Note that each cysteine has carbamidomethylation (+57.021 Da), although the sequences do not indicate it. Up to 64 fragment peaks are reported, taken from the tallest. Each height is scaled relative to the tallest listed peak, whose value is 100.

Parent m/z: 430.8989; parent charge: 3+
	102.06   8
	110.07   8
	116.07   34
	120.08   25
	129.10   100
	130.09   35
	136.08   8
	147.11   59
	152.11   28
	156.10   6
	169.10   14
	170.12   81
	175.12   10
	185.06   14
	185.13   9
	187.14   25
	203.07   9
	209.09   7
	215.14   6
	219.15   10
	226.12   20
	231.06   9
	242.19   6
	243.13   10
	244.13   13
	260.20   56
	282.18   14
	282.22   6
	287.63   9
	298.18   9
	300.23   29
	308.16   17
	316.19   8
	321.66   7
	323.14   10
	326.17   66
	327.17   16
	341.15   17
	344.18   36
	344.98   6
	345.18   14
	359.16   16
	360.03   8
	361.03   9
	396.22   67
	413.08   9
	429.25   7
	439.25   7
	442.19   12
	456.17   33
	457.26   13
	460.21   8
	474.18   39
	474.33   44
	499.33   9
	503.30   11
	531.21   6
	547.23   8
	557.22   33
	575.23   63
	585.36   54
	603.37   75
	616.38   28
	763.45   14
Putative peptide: DDKDTIEK(+86.04)LK (90%)
Mods: hydroxyisobutyrylation on K8; Chemical formula: C55H95N13O22; Theoretical neutral mass: 1289.6715 Da; Backbone bonds with an ion: 8 of 9; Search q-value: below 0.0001; Precursor neutral mass: 1289.675 Da; Order not shown by the fragments: none
Annotated peaks: 129.10 is y1-H2O, 603.37 is y4, 326.17 is TIE-H2O internal, 575.23 is b5, 147.11 is y1, 260.20 is y2, 585.36 is y4-H2O, 474.33 is y3, 474.18 is b4, 344.18 is TIE internal, 130.09 is y1-NH3, 557.22 is b5-H2O, 456.17 is b4-H2O, 341.15 is b3-H2O, 359.16 is b3, 345.18 is KDT internal, 231.06 is b2, 203.07 is a2, 460.21 is DKDT internal, 102.06 is imm(E), 242.19 is y2-H2O

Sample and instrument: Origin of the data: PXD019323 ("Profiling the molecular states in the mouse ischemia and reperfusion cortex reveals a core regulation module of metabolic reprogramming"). Sample from Mus musculus. The protease used was trypsin. The peptide ions were fragmented by HCD; the mass spectrometer was Q Exactive Plus.